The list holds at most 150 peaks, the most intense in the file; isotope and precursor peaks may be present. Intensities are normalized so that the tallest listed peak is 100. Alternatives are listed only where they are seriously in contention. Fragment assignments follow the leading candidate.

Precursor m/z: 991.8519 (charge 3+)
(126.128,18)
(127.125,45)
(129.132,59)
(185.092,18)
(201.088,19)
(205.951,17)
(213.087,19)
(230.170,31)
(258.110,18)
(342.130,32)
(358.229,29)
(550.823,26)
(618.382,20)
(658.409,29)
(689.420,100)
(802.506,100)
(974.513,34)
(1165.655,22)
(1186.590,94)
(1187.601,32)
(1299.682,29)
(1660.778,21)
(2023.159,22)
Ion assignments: y8 974.513; y10 1186.590; y11 1299.682; b1 358.229; b3 618.382; b4 689.420; b5 802.506; internal PD-28 185.092; internal AE 201.088; internal PD 213.087; internal EQ 258.110; internal PDE 342.130; cleaved tag 230.170; tag reporter 126.128; tag reporter 127.125; tag reporter 129.132; y10 13C 1187.601
Sequences that fit:
1. (tmt)-QLFALSGTAEEQGILPDELANVIC(cam)R (prob. 90%)
PTMs: a TMT 6/10/11-plex tag on the N-terminus and carbamidomethylation on C24; Elemental formula: C127[13C]4H214N33[15N]O42S; Monoisotopic mass: 2972.5480 Da; Precursor error: -4.8 ppm; Cleavages seen: 7 of 24; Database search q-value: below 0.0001; Source protein: Guanine nucleotide-binding protein G(i) subunit alpha-2 (gnai2a, Q6TNT8); Protein positions: 106-130; Residues the ladder does not order: L2-F3, S6-I14, P16-D17, E18-R25

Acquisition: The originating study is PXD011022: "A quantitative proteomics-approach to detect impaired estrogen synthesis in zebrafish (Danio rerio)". The sample comes from Danio rerio. Sample conditions: material: testis; time: 21 days exposure. Proteins were cut into peptides with trypsin. Run on Q Exactive.